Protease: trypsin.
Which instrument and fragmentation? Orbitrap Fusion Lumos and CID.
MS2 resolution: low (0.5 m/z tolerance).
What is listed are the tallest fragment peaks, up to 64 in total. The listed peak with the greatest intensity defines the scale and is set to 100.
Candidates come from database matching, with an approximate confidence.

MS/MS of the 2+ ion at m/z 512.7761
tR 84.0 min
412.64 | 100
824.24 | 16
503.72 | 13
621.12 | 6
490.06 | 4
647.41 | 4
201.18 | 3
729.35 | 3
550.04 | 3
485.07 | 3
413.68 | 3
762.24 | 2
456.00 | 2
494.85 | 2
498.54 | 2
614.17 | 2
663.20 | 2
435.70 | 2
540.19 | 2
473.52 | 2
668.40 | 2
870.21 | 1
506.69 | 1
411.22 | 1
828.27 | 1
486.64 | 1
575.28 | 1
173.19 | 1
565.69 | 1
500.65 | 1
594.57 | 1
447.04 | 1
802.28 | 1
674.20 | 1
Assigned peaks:
485.07,y3
614.17,y4
824.24,y6
412.64,y6 2+
456.00,y7 2+
201.18,b2
503.72,parent-H2O 2+
Likeliest peptide: LSPLEYFR, 95%
Chemical formula: C49H73N11O13 | Theoretical neutral mass: 1023.5389 Da | Precursor mass error: -1.3 ppm | Backbone bonds with an ion: 4 of 7 | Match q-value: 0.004 | Protein: Mucin-2 (Fcgbp, E9Q9C6) | Taxon: Mus musculus